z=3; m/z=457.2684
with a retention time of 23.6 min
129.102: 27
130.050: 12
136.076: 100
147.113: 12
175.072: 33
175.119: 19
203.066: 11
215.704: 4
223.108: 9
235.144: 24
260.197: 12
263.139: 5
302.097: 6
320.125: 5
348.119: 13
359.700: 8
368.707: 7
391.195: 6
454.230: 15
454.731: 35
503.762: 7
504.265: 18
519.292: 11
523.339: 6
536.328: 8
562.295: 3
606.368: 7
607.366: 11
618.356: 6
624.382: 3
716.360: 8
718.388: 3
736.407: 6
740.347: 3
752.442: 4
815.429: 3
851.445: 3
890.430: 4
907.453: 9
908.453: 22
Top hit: VRPVATQVKTDR
How sure: 0.90
Modifications: none
Precursor mass error: -0.3 ppm
Bonds covered: 6 of 11
Protein's organism: Mus musculus
Stretches of unproven order: V1-A5, T10-D11
Fragment annotation: y1 = 175.119, b6-NH3 = 607.366, y4 = 519.292, b6-H2O = 606.368, y3 = 391.195, y5 = 618.356, b5 = 523.339, b7 = 752.442, b6 = 624.382

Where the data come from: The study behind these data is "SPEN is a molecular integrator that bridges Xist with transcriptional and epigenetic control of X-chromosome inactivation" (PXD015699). The analysed material came from Mus musculus. The digestion used trypsin. Spectra were acquired by HCD fragmentation; the instrument was Q Exactive HF-X.